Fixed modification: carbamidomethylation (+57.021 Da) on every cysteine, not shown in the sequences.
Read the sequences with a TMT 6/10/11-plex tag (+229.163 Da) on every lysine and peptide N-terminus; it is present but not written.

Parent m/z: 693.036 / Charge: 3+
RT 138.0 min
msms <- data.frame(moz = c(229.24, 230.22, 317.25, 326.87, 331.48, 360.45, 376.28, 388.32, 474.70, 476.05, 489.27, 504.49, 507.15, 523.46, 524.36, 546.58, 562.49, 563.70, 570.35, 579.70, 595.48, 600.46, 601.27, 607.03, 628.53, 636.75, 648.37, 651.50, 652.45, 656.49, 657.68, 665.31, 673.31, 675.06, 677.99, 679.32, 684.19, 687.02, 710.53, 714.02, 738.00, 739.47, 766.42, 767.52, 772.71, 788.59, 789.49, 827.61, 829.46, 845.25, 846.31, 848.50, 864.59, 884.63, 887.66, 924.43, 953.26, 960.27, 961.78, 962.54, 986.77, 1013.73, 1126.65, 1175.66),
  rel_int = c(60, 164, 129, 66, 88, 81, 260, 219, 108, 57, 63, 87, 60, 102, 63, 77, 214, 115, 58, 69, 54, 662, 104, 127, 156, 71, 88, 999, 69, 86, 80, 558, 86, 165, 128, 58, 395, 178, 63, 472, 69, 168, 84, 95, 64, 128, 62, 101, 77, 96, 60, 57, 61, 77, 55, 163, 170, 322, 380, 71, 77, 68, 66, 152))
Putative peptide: SAPDFTATAVVDGAFK, carrying a sodium ion in place of a proton (+21.982 Da) at an undetermined site
Conf.: probable, 90%
Protein: Peroxiredoxin-2 (Prdx2, Q61171)
Position in protein: 11-26
Explained peaks: 651.50 y4; 600.46 b4; 714.02 b12^2+; 376.28 y1; 388.32 b2; 739.47 y12^2+; 317.25 b1; 788.59 y5 or y13-NH3^2+; 601.27 b4 isotope; 523.46 y2; 546.58 b9^2+; 652.45 y4 isotope; 848.50 b6; 887.66 y6

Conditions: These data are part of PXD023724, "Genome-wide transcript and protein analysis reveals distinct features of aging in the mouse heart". The biological source of the sample is Mus musculus. The sample: strain: Diversity Outbred; material: heart; mixed in run: 10 mice of ages 6, 12 and 18 months, both sexes. enzyme=trypsin. The instrument was Orbitrap Fusion, and the fragmentation method was CID. The fragment scans are low resolution (about ±0.5 m/z).